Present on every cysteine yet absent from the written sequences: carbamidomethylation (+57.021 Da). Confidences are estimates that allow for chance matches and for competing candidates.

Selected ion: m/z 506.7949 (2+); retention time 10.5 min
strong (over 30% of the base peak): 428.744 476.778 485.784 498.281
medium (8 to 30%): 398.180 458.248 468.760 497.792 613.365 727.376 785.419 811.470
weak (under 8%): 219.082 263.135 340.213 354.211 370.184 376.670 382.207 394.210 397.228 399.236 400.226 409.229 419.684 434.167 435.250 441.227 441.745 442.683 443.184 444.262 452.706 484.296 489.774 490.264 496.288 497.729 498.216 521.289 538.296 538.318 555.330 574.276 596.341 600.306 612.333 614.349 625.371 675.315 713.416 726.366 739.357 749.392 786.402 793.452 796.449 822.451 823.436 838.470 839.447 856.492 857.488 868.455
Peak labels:
458.25,y3 +PWR
614.35,y4 +R
856.49,y6 +IE
428.74,y6^2
399.24,b3 +RIE
555.33,b4 +R
838.47,b6 +PW
441.23,y3-17
596.34,y4-18
726.37,y5-17
839.45,y6-17
382.21,b3-17
538.32,b4-17
497.79,parent-18^2
498.28,parent-17^2
496.29,int IERP
857.49,y6 isotope
Suggested sequence: RIERPWR
Posterior probability: 65%
Neutral mass: 1011.575 Da

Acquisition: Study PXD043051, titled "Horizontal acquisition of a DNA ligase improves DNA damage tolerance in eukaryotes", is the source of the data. Species: Adineta vaga. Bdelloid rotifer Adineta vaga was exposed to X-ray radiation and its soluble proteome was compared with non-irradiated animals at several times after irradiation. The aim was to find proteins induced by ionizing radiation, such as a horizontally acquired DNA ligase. Recorded for this sample: material: whole animal soluble protein extract. The protein sample was treated with trypsin for digestion. The measurements were made on timsTOF Pro.